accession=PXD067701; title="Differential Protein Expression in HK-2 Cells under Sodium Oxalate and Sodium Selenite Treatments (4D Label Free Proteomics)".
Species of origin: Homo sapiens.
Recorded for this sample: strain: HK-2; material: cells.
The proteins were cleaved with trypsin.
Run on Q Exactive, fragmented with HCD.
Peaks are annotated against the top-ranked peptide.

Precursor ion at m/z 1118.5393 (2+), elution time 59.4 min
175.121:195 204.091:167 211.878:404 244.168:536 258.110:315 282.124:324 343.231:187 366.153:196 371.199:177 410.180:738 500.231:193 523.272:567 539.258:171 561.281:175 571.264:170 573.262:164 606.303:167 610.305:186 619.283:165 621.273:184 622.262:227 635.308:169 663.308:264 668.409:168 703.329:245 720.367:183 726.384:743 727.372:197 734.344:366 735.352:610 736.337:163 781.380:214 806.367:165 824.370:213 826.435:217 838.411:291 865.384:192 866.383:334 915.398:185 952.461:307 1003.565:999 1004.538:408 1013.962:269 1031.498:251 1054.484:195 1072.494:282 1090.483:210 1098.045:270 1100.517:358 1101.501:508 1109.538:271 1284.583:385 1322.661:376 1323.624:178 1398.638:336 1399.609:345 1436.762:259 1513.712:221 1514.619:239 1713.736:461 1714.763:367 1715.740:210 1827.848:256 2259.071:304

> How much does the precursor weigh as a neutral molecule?
2235.064 Da, which is the difference m/z − 1.00728 multiplied by 2.

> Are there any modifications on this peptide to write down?
No, nothing to report.

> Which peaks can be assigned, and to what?
b4 (410.18) | b5 (523.27) | y2 (244.17) | y10 (1284.58) | y11 (1398.64) | b3 (282.12) | b9 (952.46) | b8 (838.41) | y8 (1072.49) | prec-H2O++ (1109.54) | b10-H2O (1031.50) | y6 (781.38) | y8-H2O (1054.48) | b6 (610.31) | y5-H2O (635.31)

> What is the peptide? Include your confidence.
GSHQISLDNPDYQQDFFPK (99%)